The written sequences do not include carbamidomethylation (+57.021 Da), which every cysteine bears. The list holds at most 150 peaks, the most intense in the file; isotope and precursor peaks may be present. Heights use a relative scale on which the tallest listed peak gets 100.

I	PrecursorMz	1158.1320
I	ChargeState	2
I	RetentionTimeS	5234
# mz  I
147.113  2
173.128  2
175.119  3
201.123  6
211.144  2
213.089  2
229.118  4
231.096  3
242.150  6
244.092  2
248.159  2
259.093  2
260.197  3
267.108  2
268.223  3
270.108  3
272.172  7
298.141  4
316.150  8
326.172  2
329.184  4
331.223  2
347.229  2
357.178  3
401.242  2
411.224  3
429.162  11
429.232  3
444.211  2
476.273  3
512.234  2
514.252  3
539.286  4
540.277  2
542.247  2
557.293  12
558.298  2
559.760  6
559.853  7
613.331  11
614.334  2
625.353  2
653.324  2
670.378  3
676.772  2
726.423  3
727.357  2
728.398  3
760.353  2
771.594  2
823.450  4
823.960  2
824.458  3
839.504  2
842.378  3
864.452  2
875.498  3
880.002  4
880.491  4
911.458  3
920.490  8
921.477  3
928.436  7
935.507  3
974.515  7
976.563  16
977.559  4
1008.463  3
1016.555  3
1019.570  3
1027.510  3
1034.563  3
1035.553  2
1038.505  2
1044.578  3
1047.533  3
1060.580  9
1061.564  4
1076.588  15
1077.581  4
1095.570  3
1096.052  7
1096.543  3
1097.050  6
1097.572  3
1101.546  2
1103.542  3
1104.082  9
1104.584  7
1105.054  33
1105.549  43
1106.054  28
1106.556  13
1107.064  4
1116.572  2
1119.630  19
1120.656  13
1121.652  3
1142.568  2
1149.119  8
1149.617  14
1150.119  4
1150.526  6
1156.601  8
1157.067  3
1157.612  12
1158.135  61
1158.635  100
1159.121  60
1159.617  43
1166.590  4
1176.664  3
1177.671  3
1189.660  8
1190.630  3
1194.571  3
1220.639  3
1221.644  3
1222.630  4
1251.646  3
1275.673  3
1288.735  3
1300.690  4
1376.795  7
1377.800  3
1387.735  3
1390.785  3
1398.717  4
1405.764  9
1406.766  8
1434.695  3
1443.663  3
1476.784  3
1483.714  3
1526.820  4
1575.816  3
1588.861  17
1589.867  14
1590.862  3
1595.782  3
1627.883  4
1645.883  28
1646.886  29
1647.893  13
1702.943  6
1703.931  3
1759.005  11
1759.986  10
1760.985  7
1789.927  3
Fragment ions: 147.113 [y1], 201.123 [a2], 213.089 [int(PD)], 229.118 [b2], 242.150 [int(LQ)], 248.159 [y2], 267.108 [int(HE)], 270.108 [int(GPD)], 298.141 [b3-H2O], 316.150 [b3], 329.184 [int(SLQ)], 347.229 [y3], 401.242 [a4], 411.224 [b4-H2O], 429.232 [b4], 444.211 [int(DSLQ)], 476.273 [y4], 514.252 [int(PDSLT)], 539.286 [b5-H2O], 540.277 [b5-NH3], 557.293 [b5], 558.298 [b5 iso1], 613.331 [y5], 614.334 [y5 iso1], 670.378 [b6], 726.423 [y6], 823.450 [y15++], 839.504 [y7], 880.002 [y16++], 920.490 [b17++], 921.477 [b9-H2O], 935.507 [y17-NH3++], 976.563 [y8], 977.559 [y8 iso1], 1034.563 [b19++], 1035.553 [y19-NH3++], 1076.588 [b20-NH3++], 1149.119 [precursor-H2O++], 1149.617 [precursor-NH3++], 1150.119 [precursor-NH3++ iso1], 1158.135 [precursor++], 1158.635 [precursor++ iso1], 1176.664 [y10], 1177.671 [y10 iso1], 1222.630 [b12-H2O], 1376.795 [y12], 1377.800 [y12 iso1], 1476.784 [b14], 1588.861 [y14], 1589.867 [y14 iso1], 1590.862 [y14 iso2], 1627.883 [y15-H2O], 1645.883 [y15], 1646.886 [y15 iso1], 1647.893 [y15 iso2], 1702.943 [b16], 1759.005 [y16]
Hits:
* LDSLQLGPDSLTVHLIHEVTK (0.99)
Formula: C103H171N27O33
Calculated mass: 2314.2533 Da
Precursor error: -1.6 ppm
Explained intensity: 46%
Cleavages seen: 16 of 20
Species: Homo sapiens
Neutral mass: 2314.249 Da
Residues the ladder does not order: L1-D2, P8-D9, S10-L11, T12-V13

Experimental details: The sample was taken from Homo sapiens. Tandem mass spectra were obtained by HCD.